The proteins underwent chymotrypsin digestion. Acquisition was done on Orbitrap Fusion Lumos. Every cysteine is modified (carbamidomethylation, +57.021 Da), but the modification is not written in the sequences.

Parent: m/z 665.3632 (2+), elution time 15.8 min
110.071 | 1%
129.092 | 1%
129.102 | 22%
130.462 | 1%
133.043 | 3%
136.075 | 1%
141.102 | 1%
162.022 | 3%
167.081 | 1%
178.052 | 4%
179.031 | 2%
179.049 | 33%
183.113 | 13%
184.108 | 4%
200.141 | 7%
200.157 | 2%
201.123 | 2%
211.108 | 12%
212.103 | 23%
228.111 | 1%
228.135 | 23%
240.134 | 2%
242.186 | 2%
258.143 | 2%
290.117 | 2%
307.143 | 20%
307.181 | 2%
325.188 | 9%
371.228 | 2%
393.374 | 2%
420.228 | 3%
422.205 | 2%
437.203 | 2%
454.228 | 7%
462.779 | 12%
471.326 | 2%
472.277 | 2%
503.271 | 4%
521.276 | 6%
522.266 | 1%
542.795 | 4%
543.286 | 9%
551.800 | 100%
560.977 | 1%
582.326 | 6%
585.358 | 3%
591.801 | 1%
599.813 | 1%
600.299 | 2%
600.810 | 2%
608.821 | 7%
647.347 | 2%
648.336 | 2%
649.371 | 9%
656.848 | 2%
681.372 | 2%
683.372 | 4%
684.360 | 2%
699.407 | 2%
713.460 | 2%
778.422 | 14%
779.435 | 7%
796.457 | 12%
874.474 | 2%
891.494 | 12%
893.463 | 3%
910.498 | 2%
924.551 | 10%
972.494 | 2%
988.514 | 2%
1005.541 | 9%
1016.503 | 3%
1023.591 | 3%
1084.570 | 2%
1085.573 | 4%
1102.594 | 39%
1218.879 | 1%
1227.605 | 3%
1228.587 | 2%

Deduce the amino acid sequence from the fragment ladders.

The precursor sits at m/z 665.3632 with charge 2+, so the neutral mass is 1328.712 Da.

From a start of water plus a proton (19.018), the y ions read from the C-terminal end:
y1 179.049: +160.031 = C(+57.02)
y2 307.143: +128.094 = K
y3 420.228: +113.085 = L/I
y4 521.276: +101.048 = T
y5 649.371: +128.095 = K
y7 891.494: +242.123 = perhaps E + L/I, or K + N (order unknown)
y8 1005.541: +114.047 = N
y9 1102.594: +97.053 = P
Subtract the last y ion from the whole peptide (MH+): 227.13 = perhaps A + R, or L/I + N, or Q + V (order unknown)

The b series goes from the N-terminus, and its starting value is a proton (1.007):
b2 228.135: +227.128 = perhaps A + R, or L/I + N, or Q + V (order unknown)
b3 325.188: +97.053 = P
b ion 910.498: +585.310 = a gap that this step does not resolve
b ion 1023.591: +113.093 = L/I
Subtract the last b ion from the whole peptide (MH+, less water): 288.12 = perhaps C(+57.02) + K (order unknown)

Reading, N- to C-terminus: <227.128>PN<242.123>KTLKC (unresolved stretches are given as masses). Mass does not tell L from I, so L stands for either.

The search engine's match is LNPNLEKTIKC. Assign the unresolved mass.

227.128 = LN (calculated 227.127)
242.123 = LE (calculated 242.127)
Calculated mass 1328.712 Da; observed 1328.712 Da.

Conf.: very high
Fragment assignments: imm(C(cam)) = 133.04, y1 = 179.05, int(NP-CO) = 184.11, a2 = 200.14, b2-NH3 = 211.11, int(NP) = 212.10, b2 = 228.14, int(EK-H2O) = 240.13, int(IK) = 242.19, int(EK) = 258.14, y2-NH3 = 290.12, y2 = 307.14, b3 = 325.19, int(LEK) = 371.23, y3 = 420.23, b4-NH3 = 422.21, int(PNLE) = 454.23, int(KTIK) = 471.33, int(LEKT) = 472.28, y8²⁺ = 503.27, y4 = 521.28, y9-H2O²⁺ = 542.80, y9-NH3²⁺ = 543.29, y9²⁺ = 551.80, int(PNLEK) = 582.33, y10-H2O²⁺ = 599.81, y10²⁺ = 608.82, y5 = 649.37, parent-NH3²⁺ = 656.85, int(PNLEKT) = 683.37, y7-NH3 = 874.47, y7 = 891.49, b8 = 910.50, y8-NH3 = 988.51, y8 = 1005.54, b9 = 1023.59, y9-NH3 = 1085.57, y9 = 1102.59